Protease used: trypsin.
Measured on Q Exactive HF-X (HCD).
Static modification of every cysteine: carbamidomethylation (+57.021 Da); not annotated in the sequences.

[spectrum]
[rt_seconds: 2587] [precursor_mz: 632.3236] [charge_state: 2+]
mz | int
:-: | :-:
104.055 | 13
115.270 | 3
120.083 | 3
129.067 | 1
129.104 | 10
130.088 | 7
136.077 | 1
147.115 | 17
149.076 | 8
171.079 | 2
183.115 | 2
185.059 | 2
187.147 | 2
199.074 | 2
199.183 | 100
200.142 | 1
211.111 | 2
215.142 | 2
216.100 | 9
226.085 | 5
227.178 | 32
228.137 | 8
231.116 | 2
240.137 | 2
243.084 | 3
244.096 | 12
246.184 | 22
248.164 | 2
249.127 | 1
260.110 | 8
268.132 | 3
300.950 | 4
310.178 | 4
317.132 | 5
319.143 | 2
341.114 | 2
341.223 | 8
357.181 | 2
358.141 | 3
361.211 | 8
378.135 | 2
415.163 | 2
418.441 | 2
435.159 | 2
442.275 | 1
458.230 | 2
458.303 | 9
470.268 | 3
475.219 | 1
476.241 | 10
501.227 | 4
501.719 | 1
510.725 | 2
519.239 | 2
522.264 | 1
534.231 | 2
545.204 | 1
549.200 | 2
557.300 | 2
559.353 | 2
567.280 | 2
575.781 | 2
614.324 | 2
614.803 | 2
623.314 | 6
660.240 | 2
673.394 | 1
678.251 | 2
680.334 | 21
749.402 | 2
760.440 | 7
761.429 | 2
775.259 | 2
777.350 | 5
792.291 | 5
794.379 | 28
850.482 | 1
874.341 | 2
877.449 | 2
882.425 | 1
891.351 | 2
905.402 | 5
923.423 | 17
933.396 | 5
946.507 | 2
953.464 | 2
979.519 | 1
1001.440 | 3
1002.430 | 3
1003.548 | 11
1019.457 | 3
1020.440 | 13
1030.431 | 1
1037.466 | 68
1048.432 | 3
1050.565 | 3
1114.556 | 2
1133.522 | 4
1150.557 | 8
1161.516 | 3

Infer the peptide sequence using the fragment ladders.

The uncharged mass of the precursor at m/z 632.3236 (2+) is 1262.633 Da.

y ions read from the C-terminal end; the starting point is water plus a proton (19.018):
y1 147.115: +128.097 = K
y2 246.184: +99.069 = V
y3 361.211: +115.027 = D
y4 476.241: +115.030 = D
y5 623.314: +147.073 = F
y6 680.334: +57.020 = G
y7 794.379: +114.045 = N
y8 923.423: +129.044 = E
y9 1037.466: +114.043 = N
y10 1150.557: +113.091 = L/I
MH+ exceeds the last y ion by 113.08, corresponding to L/I

Stepping through the b ions from the N-terminus, beginning from a proton (1.007):
b2 227.178: +226.171 = maybe L/I + L/I
b3 341.223: +114.045 = N
b4 470.268: +129.045 = E

Sequence matched: LLNENGFDDVK (theoretical mass 1262.614 Da). Telling L from I takes more than these masses.

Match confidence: almost certain
Identified fragments:
mz,ion
120.083,Imm-F
129.104,y1-H2O
130.088,y1-NH3
147.115,y1
199.183,a2
200.142,int(LN-CO)
216.100,int(NE-CO)
226.085,int(NE-H2O)
227.178,b2
228.137,int(LN)
244.096,int(NE)
246.184,y2
319.143,int(NGF)
341.223,b3
357.181,int(LNE)
358.141,int(NEN)
361.211,y3
378.135,int(FDD)
415.163,int(NENG)
435.159,int(GFDD)
442.275,a4
458.230,y4-H2O
470.268,b4
476.241,y4
510.725,y9-NH3++
519.239,y9++
567.280,b5-NH3
575.781,y10++
623.314,y5
680.334,y6
777.350,y7-NH3
794.379,y7
923.423,y8
1001.440,b9-NH3
1019.457,y9-H2O
1020.440,y9-NH3
1037.466,y9
1133.522,y10-NH3
1150.557,y10
Apparently also in the isolation window: MQGWSNTPLTK (2+, m/z 631.82): y2 248.164, b2 260.110, b3 317.132, y4 458.303, y5 559.353, y6 673.394, y8 946.507